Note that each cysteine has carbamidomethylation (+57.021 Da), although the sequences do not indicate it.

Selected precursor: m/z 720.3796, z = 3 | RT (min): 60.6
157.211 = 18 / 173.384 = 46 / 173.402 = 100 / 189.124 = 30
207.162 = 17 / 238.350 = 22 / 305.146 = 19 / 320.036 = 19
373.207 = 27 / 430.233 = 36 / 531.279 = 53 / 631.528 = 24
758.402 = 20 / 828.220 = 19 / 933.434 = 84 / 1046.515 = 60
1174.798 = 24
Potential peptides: {"IAAQEAGYELLNELLTGPSGL": "probable, 90%"}
Modified residues: none
Elemental formula: C96H155N23O33
Bond coverage: 6 of 20
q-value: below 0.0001
Protein's organism: Ferrimicrobium acidiphilum
Measured neutral mass: 2158.117 Da
Peptide ends: one end was not made by the enzyme
Order not fixed by the main ion series: I1-E9, L11-L15, P18-S19, G20-L21
Matched peaks:
- y2, 189.124
- y4, 373.207
- y5, 430.233
- y6, 531.279
- b9, 933.434
- b10, 1046.515

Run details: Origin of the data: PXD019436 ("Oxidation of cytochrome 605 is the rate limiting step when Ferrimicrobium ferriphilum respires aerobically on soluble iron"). The sample material stems from Ferrimicrobium acidiphilum DSM 19497. Digestion: trypsin. The fragmentation method was HCD, and the measurements were made on Orbitrap Fusion.